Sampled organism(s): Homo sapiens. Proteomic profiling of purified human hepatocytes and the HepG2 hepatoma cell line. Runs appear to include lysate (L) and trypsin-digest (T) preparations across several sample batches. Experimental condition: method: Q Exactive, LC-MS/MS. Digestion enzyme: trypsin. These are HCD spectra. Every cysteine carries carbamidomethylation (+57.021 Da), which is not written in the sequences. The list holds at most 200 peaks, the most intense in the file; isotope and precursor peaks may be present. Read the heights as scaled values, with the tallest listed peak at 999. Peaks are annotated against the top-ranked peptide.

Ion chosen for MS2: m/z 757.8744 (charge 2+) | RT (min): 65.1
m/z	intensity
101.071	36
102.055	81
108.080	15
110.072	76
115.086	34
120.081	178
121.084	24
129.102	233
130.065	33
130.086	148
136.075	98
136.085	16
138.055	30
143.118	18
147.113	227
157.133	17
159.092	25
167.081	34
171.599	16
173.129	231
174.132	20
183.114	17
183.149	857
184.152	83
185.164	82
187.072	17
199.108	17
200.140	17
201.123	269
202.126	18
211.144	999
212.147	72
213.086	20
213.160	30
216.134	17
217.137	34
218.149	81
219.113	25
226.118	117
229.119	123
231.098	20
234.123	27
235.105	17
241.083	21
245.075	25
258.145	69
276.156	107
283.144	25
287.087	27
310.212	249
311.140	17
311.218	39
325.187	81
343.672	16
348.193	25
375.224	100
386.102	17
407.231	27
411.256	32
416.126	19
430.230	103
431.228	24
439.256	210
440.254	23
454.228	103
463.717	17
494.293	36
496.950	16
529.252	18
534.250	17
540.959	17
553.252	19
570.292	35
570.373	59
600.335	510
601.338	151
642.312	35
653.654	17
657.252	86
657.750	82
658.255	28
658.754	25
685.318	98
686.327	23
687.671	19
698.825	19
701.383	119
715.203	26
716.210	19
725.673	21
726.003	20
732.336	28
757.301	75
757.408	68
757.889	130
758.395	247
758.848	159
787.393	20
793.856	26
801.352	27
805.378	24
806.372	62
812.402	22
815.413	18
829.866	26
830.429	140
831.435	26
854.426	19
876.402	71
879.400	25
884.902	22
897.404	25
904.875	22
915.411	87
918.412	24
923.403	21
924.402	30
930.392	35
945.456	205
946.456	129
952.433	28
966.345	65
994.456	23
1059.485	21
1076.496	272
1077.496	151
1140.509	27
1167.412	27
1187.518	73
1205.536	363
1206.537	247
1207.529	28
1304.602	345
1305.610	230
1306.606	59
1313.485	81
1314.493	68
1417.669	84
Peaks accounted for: 147.113 y1+ +K, 276.156 y2+ +E, 375.224 y3+ +V, 600.335 y5+ +PQ, 701.383 y6+ +T, 830.429 y7+ +E, 945.456 y8+ +D, 1076.496 y9+ +M, 1205.536 y10+ +E, 1304.602 y11+ +V, 1417.669 y12+ +L, 211.144 b2+ +PL, 310.212 b3+ +V, 439.256 b4+ +E, 570.292 b5+ +M, 685.318 b6+ +D, 915.411 b8+ +ET, 1140.509 b10+ +PQ, 129.102 y1-H2O+, 130.086 y1-NH3+, 258.145 y2-H2O+, 812.402 y7-H2O+, 1187.518 y10-H2O+, 897.404 b8-H2O+, 994.456 b9-H2O+, 183.149 a2+, 185.164 LV-CO internal, 199.108 TP internal, 201.123 VE-CO internal, 213.086 ET-H2O internal, 213.160 LV internal, 226.118 PQ internal, 229.119 VE internal, 231.098 ET internal, 245.075 DE internal, 325.187 PQV internal, 454.228 PQVE internal, 101.071 Q immonium, 102.055 E immonium, 184.152 a2+ M+1, 202.126 VE-CO internal M+1, 212.147 b2+ M+1, 311.218 b3+ M+1, 601.338 y5+ M+1, 686.327 b6+ M+1, 831.435 y7+ M+1, 946.456 y8+ M+1, 1077.496 y9+ M+1, 1206.537 y10+ M+1, 1305.610 y11+ M+1, 1306.606 y11+ M+2
Possible sequences: {"PLVEMDETPQVEK": 0.99}
Elemental formula: C65H107N15O24S | Calculated mass: 1513.7334 Da | Precursor error: +0.6 ppm | Explained intensity: 69% | Protein: Integrator complex subunit 13 (INTS13, Q9NVM9) | Residues: 634-646 | Observed mass: 1513.734 Da | Residues the ladder does not order: P9-Q10